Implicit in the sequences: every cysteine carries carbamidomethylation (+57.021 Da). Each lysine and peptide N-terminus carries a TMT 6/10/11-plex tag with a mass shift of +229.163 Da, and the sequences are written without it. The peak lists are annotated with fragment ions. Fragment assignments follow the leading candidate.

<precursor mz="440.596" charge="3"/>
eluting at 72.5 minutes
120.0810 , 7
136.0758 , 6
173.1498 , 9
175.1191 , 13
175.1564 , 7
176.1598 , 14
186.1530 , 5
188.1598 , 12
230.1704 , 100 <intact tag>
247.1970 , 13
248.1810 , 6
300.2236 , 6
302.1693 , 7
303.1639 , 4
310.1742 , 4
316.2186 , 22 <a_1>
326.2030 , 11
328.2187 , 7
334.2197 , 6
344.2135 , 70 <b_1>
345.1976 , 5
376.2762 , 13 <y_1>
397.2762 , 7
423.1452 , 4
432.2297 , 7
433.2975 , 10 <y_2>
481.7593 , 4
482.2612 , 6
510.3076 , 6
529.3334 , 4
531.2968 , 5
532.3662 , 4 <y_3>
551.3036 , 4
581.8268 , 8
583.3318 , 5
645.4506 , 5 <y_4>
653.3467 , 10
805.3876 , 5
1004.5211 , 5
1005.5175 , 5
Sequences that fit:
  NPPDIVGK plus a sodium ion in place of a proton (+21.982 Da), site not determined (0.90)
Protein match: Myelin protein P0 (Mpz, P27573)
Protein positions: 131-138
Precursor neutral mass: 1318.766 Da

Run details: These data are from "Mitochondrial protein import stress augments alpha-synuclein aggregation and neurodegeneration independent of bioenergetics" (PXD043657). The sample comes from Mus musculus. Sample details: material: spinal cord, Triton X-100 insoluble fraction; extract: 0.5% Triton X-100 insoluble fraction. Proteins were cut into peptides with trypsin. Measurements were performed with Orbitrap Fusion Lumos as the instrument.